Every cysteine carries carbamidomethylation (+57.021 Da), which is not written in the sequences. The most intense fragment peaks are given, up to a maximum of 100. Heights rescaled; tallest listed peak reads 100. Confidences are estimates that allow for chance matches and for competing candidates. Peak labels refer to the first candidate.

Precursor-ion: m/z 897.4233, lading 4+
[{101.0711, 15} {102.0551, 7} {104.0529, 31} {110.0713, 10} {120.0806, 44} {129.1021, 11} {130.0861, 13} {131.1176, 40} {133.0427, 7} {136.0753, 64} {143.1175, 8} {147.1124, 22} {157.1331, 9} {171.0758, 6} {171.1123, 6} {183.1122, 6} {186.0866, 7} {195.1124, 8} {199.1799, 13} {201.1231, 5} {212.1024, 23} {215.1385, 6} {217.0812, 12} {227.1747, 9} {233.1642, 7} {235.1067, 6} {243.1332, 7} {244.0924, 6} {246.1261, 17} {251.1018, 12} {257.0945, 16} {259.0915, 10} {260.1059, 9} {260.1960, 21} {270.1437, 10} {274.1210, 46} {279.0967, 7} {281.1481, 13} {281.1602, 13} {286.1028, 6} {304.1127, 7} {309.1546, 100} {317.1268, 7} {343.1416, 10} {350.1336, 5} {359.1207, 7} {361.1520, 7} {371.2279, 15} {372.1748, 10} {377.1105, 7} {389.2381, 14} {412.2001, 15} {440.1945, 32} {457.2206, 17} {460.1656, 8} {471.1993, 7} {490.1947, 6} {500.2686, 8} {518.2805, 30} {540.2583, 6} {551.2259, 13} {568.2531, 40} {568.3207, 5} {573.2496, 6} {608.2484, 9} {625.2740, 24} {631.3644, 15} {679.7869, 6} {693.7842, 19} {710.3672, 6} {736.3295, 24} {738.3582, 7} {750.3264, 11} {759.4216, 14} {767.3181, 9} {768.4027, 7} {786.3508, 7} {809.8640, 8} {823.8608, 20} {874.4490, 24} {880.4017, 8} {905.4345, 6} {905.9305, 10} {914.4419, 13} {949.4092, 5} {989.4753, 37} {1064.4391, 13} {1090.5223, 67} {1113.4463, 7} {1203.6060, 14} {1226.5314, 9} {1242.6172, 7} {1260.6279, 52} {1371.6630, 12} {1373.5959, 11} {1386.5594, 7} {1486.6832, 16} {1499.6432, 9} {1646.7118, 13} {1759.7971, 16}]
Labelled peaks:
- 309.1546: internal-PPN
- 1090.5223: y9
- 1260.6279: y11
- 274.1210: b2
- 120.0806: imm(F)
- 568.2531: internal-PPNMQ
- 989.4753: y8
- 440.1945: internal-PPNM
- 104.0529: imm(M)
- 518.2805: y4
- 874.4490: y7
- 625.2740: internal-PPNMQG
- 212.1024: internal-PN
- 147.1124: y1
- 260.1960: y2
- 823.8608: b14++
- 693.7842: b12++
- 246.1261: a2
- 1759.7971: b15
- 371.2279: y3-H2O
- 101.0711: imm(Q)
- 631.3644: y5
- 389.2381: y3
- 759.4216: y6
- 1203.6060: y10
- 914.4419: y16++
- 130.0861: y1-NH3
- 1646.7118: b14
- 1371.6630: y12-NH3
- 217.0812: internal-SE
- 750.3264: b13++
- 129.1021: y1-H2O
- 372.1748: internal-EEL
- 905.9305: y16-NH3++
- 110.0713: imm(H)
- 259.0915: internal-EE
- 343.1416: b3-H2O
- 260.1059: internal-MQ
- 1499.6432: b13
- 500.2686: y4-H2O
- 880.4017: b15++
- 143.1175: internal-GI-CO
- 460.1656: internal-TDDQ
- 195.1124: internal-PP
- 102.0551: imm(E)
- 377.1105: internal-CSE
- 359.1207: internal-DDQ
- 1386.5594: b12
- 133.0427: imm(C(cam))
- 243.1332: internal-EL
- 317.1268: internal-MQG
- 1242.6172: y11-H2O
- 186.0866: internal-QG
- 361.1520: b3
- 471.1993: internal-PNMQ
- 244.0924: internal-DQ
- 215.1385: internal-LT
- 905.4345: y16-H2O++
- 490.1947: b4
- 171.1123: internal-GI
Proposed sequence: LCSEMEELAEHGIFLPPNMQGLTDDQIEELK (prob. 0.99)
Monoisotopic mass: 3585.6677 Da | Mass error: -1.0 ppm | Share of listed intensity explained: 70% | Bonds covered: 18 of 30 | Protein: Cilia- and flagella-associated protein 298 (CFAP298, P57076) | Protein positions: 44-74 | Taxon: Homo sapiens | Observed mass: 3585.664 Da

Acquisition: Sample source (organism): Homo sapiens. The protein sample was treated with trypsin for digestion. Frag. method: HCD.